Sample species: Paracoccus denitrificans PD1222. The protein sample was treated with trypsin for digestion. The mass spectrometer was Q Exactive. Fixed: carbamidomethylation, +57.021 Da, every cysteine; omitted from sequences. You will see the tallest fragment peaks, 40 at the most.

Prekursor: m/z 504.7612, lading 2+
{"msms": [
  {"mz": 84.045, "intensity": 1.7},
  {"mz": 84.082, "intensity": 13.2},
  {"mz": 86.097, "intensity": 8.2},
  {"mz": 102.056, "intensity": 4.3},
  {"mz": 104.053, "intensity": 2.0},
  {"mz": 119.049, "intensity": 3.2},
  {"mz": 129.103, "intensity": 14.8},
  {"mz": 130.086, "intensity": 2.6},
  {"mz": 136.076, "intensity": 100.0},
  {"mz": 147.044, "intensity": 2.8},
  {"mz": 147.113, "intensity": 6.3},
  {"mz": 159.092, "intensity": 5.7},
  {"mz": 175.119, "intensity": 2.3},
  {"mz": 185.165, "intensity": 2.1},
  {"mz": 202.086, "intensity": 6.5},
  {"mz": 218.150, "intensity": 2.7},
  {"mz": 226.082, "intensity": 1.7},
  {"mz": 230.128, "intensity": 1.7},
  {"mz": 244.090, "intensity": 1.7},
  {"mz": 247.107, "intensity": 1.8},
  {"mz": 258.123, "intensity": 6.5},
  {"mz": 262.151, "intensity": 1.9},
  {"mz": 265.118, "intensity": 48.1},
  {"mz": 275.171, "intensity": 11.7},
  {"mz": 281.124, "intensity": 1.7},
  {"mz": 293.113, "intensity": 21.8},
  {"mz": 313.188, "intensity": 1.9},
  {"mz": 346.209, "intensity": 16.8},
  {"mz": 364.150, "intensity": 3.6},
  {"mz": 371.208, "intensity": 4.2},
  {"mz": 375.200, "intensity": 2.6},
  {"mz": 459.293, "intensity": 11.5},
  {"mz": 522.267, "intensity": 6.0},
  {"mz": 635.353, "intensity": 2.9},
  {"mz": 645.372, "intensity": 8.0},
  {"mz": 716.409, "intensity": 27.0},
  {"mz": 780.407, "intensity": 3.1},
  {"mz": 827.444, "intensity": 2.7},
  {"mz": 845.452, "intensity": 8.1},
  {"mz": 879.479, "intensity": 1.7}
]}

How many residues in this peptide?
Residues: 9.

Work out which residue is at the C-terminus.
Residue: lysine (K).

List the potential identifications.
YEAWLAGAK
P(correct): 99%

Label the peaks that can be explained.
147.11 [y1], 218.15 [y2], 275.17 [y3], 346.21 [y4], 459.29 [y5], 645.37 [y6], 716.41 [y7], 845.45 [y8], 293.11 [b2], 364.15 [b3], 129.10 [y1-H2O], 130.09 [y1-NH3], 827.44 [y8-H2O], 265.12 [a2], 230.13 [int. AW-CO], 258.12 [int. AW], 313.19 [int. LAGA], 371.21 [int. AWL], 84.05 [immonium E-H2O], 84.08 [immonium K-NH3], 86.10 [immonium L/I], 102.06 [immonium E], 136.08 [immonium Y], 159.09 [immonium W]

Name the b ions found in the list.
b2 and b3.